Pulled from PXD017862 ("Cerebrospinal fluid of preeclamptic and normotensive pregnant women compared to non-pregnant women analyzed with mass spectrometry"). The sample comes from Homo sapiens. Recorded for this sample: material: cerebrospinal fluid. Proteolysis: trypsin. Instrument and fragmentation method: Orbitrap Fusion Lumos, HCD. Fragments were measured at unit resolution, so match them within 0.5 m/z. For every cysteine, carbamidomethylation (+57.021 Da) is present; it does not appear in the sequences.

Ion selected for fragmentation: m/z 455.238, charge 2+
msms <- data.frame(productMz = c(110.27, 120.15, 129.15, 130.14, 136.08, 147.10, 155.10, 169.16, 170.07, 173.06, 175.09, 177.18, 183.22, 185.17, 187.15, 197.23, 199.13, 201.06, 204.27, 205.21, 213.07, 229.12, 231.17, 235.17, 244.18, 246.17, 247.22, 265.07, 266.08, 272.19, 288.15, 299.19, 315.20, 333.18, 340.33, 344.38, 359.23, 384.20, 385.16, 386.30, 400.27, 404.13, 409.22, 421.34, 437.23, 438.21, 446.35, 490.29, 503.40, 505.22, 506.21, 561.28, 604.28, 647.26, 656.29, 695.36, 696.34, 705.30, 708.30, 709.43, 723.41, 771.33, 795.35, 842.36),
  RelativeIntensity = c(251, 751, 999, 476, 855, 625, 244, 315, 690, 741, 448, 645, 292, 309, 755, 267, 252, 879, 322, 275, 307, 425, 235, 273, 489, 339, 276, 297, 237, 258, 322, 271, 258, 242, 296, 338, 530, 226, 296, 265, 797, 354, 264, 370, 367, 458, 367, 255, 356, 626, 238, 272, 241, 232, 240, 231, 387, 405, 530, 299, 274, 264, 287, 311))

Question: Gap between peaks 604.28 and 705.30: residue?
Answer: The spacing of 101.02 matches threonine (T), whose residue mass is 101.05.

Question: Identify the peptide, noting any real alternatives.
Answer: GFTVTAEGK
Estimated probability: 99%
Lower-ranked matches: none close

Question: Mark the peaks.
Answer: 129.15 -> y1-H2O, 120.15 -> imm(F), 177.18 -> a2, 505.22 -> y5, 147.10 -> y1, 705.30 -> y7, 446.35 -> prec-H2O^2, 404.13 -> y4, 288.15 -> b3-H2O, 204.27 -> y2, 315.20 -> y3-H2O, 333.18 -> y3, 604.28 -> y6